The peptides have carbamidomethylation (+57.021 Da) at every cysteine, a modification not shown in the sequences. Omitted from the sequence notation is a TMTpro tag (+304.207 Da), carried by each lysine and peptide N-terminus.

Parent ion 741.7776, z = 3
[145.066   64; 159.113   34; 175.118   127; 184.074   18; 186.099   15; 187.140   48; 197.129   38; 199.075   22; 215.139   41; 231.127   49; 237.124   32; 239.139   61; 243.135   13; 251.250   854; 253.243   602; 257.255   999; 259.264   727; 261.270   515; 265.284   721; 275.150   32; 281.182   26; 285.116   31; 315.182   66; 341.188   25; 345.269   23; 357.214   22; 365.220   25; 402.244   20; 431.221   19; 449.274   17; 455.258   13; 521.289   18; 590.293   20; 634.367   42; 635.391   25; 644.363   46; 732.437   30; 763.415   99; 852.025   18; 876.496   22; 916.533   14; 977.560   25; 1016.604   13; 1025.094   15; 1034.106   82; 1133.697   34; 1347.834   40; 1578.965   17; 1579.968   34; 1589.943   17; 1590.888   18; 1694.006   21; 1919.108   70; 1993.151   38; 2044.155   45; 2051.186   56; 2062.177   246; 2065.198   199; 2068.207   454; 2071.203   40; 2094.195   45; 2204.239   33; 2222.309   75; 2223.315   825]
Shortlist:
  SELELTLGKLEQVR | 90%
Modified residues: only the fixed ones
Elemental formula: C86[13C]14H173N21[15N]4O30
Calculated monoisotopic mass: 2222.3131 Da
Error: -1.0 ppm
Share of listed intensity explained: 17%
Bonds covered: 10 of 13
Stretches of unproven order: G8-K9, L10-E11, Q12-V13
Fragment ions: precursor 2223.32, y_1 175.12, b_4 763.42, y_5 644.36, b_3 634.37, y_9 1347.83, y_7 1133.70, b_9 1579.97, b_6 977.56, b_5 876.50, y_3 402.24, b_2 521.29, y_12++ 852.03, y_11 1589.94, b_13++ 1025.09, y_13++ 916.53, b_13-NH3++ 1016.60

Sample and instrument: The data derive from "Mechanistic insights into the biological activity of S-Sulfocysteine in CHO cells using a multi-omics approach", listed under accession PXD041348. Species: Cricetulus griseus. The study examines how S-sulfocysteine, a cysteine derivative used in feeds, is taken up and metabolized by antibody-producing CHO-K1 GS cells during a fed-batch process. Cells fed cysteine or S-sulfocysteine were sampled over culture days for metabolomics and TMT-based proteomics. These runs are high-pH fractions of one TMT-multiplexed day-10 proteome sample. Experimental condition: run type: fraction series; strain: CHO-K1 GS; material: cells; extract: tryptic peptides, high pH reversed-phase fraction; fraction: fraction 3. Proteolysis: trypsin. What were the spectra measured on? timsTOF Pro.